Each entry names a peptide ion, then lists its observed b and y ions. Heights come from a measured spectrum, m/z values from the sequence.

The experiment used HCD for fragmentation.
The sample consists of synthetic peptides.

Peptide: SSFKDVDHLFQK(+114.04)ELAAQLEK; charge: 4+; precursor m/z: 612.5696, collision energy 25
147.1128:11 = y1
175.0713:5 = b2
259.1526:3 = y4²⁺
276.1554:5 = y2
330.1898:3 = y6²⁺
386.7318:13 = y7²⁺
389.2395:7 = y3
451.2531:7 = y8²⁺
458.7116:19 = b8²⁺
515.2536:17 = b9²⁺
516.2598:12 = b12³⁺
517.2980:15 = y4
556.9738:8 = y13³⁺
559.2740:37 = b13³⁺
565.2617:7 = b5
572.3220:12 = y9²⁺
588.3351:67 = y5
588.7878:9 = b10²⁺
595.3161:4 = y14³⁺
596.9687:53 = b14³⁺
620.6477:26 = b15³⁺
628.3389:8 = y15³⁺
644.3268:6 = b16³⁺
652.8171:27 = b11²⁺
659.3723:100 = y6
709.3795:4 = y17³⁺
709.8856:17 = y11²⁺
758.4023:13 = y18³⁺
766.4276:12 = y12²⁺
767.7219:5 = b19³⁺
772.4564:58 = y7
773.8860:9 = b12²⁺
787.4130:9 = y19³⁺
838.4073:30 = b13²⁺
892.4705:8 = y14²⁺
894.9494:5 = b14²⁺
901.4989:14 = y8
930.4680:5 = b15²⁺

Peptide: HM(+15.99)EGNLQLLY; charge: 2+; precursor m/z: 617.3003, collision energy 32
182.0812:17 = y1
285.1016:6 = b2
293.1079:7 = b5²⁺
295.1652:22 = y2
349.6500:45 = b6²⁺
413.6793:14 = b7²⁺
414.1442:2 = b3
470.2213:10 = b8²⁺
471.1656:2 = b4
585.2086:66 = b5
698.2927:36 = b6
820.4564:1 = y7
826.3512:100 = b7
939.4353:50 = b8
1052.5193:4 = b9

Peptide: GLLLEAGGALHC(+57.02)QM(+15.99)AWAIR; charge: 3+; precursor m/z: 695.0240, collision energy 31
171.1128:47 = b2
175.1190:31 = y1
284.1969:100 = b3
288.2030:7 = y2
359.2401:16 = y3
397.2809:12 = b4
545.3195:7 = y4
594.7737:33 = y9²⁺
616.3566:14 = y5
651.3157:18 = y10²⁺
686.8343:6 = y11²⁺
715.3450:15 = y12²⁺
743.8557:66 = y13²⁺
763.3920:7 = y6
779.3743:88 = y14²⁺
843.8956:86 = y15²⁺
900.4376:65 = y16²⁺
956.9797:12 = y17²⁺
1051.4812:19 = y8
1188.5400:20 = y9